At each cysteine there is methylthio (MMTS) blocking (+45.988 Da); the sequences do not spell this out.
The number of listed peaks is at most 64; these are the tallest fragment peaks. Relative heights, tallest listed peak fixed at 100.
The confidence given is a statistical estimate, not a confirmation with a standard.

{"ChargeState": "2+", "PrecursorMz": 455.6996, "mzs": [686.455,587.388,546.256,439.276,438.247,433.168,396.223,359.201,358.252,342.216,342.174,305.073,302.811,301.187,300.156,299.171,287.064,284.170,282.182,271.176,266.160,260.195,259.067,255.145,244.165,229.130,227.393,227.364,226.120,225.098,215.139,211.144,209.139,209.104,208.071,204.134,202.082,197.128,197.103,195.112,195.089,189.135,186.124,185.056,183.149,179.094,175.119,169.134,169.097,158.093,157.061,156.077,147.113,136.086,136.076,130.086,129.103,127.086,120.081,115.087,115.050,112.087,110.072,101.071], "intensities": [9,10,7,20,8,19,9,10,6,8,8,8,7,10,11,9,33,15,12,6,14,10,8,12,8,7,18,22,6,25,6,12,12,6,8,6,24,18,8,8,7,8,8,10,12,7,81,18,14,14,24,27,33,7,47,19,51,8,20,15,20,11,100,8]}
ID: SNYICHK
Certainty: very high
Next best: none found
Mods: only the fixed ones
Molecular formula: C38H59N11O11S2
Calculated mass: 909.3837 Da
Protein: Rho-associated protein kinase 2 (ROCK2, O75116)
Organism: Homo sapiens
Precursor neutral mass: 909.385 Da
Order taken from the database: S1-N2
Matched peaks:
immonium H 110.072
y1-H2O 129.103
y1-NH3 130.086
immonium Y 136.076
y1 147.113
b2-NH3 185.056
b2 202.082
y2-H2O 266.160
y2 284.170
y3 433.168
y4 546.256

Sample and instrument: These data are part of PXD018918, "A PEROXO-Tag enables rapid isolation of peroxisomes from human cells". In terms of species, the sample is from Homo sapiens. Conditions of this sample: strain: HEK293T; material: whole-cell lysate; extract: none (whole-cell digest); pool: Control-PEROXO and HA-PEROXO cells combined, high pH fractionated. For digestion, trypsin was used. Instrument = Q Exactive HF-X.